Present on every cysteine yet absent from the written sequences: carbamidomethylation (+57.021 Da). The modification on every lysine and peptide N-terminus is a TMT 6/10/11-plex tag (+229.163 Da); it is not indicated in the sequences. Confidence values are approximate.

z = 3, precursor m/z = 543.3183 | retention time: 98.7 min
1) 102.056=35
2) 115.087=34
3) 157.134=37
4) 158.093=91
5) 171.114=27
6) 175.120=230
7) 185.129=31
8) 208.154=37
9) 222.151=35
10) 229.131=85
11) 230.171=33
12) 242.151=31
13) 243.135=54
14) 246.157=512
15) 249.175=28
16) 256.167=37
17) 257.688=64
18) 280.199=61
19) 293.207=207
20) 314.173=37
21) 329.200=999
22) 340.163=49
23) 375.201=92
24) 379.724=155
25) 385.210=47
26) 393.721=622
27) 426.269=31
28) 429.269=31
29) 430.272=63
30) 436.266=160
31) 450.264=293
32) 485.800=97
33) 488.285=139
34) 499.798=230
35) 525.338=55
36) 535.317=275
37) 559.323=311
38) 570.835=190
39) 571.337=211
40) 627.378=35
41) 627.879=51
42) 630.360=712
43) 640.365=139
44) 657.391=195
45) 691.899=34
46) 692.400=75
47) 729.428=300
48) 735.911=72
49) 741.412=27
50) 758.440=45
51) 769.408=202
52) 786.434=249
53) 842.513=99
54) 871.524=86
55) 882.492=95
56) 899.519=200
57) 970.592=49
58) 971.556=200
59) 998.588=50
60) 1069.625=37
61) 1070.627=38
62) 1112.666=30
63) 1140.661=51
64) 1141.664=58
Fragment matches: 102.06: imm. E, 157.13: internal AL-CO, 158.09: y1-NH3+, 171.11: internal VA, 175.12: y1+, 185.13: internal AL, 222.15: b2++, 229.13: y2-NH3+, 230.17: intact tag, 242.15: internal VAA, 243.14: internal EL, 246.16: y2+, 256.17: internal AAL, 314.17: internal ALE, 329.20: b4++, 375.20: y3+, 385.21: b5-NH3++, 393.72: b5++, 426.27: b2-NH3+, 450.26: b6++, 488.29: y4+, 499.80: b7++, 525.34: b3-NH3+, 535.32: b8++, 559.32: y5+, 570.84: b9++, 571.34: b9++ isotope, 627.38: b10++, 627.88: b10++ isotope, 630.36: y6+, 640.37: b4-NH3+, 657.39: b4+, 691.90: b11++, 729.43: y7+, 758.44: a5+, 769.41: b5-NH3+, 786.43: b5+, 842.51: y8+, 871.52: a6+, 882.49: b6-NH3+, 899.52: b6+, 970.59: a7+, 971.56: y9+, 998.59: b7+, 1069.63: b8+, 1070.63: b8+ isotope, 1112.67: a9+, 1140.66: b9+, 1141.66: b9+ isotope
Sequence: RGVDELVAALEAR (0.99)
PTMs: only the fixed ones; Molecular formula: C67[13C]4H123N20[15N]O22; Mass error: +4.6 ppm; Share of listed intensity explained: 87%; Bonds covered: 10 of 12; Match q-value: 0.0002; Protein: ATP-dependent RNA helicase CshA (Dhaf_3118, B8G080); Residues: 257-269; Observed mass: 1626.933 Da

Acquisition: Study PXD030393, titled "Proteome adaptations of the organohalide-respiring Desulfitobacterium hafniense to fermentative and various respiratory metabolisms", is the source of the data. The sample was taken from Desulfitobacterium hafniense DCB-2. The sample: strain: DCB-2; material: cells; extract: OFF-Gel peptide fraction; fraction: 02. Enzyme used for proteolysis: trypsin. Acquisition details: instrument Orbitrap Fusion Lumos, fragmentation HCD.